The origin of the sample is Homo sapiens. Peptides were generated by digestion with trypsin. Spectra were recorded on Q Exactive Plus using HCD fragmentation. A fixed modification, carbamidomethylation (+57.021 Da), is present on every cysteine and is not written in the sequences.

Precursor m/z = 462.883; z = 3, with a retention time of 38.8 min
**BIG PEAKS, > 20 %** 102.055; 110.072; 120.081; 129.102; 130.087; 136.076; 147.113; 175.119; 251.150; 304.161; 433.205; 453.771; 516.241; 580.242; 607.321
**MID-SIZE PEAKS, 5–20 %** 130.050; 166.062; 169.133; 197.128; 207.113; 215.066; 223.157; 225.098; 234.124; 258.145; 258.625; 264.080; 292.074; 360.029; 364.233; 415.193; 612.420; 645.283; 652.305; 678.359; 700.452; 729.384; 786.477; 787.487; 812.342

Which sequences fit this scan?
LHLGGEAEM(+15.99)EER
Estimated probability: 0.99

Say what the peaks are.
Imm-E at 102.055; Imm-H at 110.072; y1 at 175.119; a2 at 223.157; b2 at 251.150; y2 at 304.161; b3 at 364.233; y3-H2O at 415.193; y3 at 433.205; y4-CH4SO at 516.241; y4 at 580.242; b6 at 607.321; y5-CH4SO at 645.283; b7 at 678.359

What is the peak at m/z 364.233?
m/z 364.233 is identified as b3, representing the first 3 residues (LHL), charge 1+.